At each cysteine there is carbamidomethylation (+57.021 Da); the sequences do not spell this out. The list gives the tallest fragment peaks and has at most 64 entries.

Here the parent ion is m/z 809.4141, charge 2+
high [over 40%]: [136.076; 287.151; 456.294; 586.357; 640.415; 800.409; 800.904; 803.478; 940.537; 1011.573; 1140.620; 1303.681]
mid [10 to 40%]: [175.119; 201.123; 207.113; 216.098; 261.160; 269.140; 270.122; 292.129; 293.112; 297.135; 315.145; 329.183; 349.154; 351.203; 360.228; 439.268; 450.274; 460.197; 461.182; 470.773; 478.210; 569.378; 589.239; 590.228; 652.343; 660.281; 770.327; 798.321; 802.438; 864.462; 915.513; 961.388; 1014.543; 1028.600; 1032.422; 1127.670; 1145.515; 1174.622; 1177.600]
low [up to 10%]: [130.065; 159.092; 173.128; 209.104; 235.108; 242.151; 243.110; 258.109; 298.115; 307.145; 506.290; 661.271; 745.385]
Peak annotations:
175.119,y1
456.294,y4
569.378,y5
640.415,y6
803.478,y7
940.537,y8
470.773,y8(2+)
1011.573,y9
506.290,y9(2+)
1140.620,y10
1303.681,y11
652.343,y11(2+)
745.385,y12(2+)
315.145,b2
478.210,b3
439.268,y4-NH3
297.135,b2-H2O
460.197,b3-H2O
461.182,b3-NH3
589.239,b4-H2O
590.228,b4-NH3
660.281,b5-H2O
798.321,b6-NH3
961.388,b7-NH3
1032.422,b8-NH3
1145.515,b9-NH3
287.151,a2
800.409,prec-H2O(2+)
800.904,prec-NH3(2+)
207.113,int. YA-CO
209.104,int. AH
235.108,int. YA
293.112,int. YE
136.076,imm(Y)
159.092,imm(W)
Top candidate: QWYEAHYALPLAR (near certain)
Modifications: none
Formula: C77H108N20O19
Calculated mass: 1616.8100 Da
Explained intensity: 69%
Bond coverage: 10 of 12
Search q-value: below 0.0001
Order not fixed by the main ion series: P10-A12

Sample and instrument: Protease for the digest: trypsin. Dissociation method: HCD.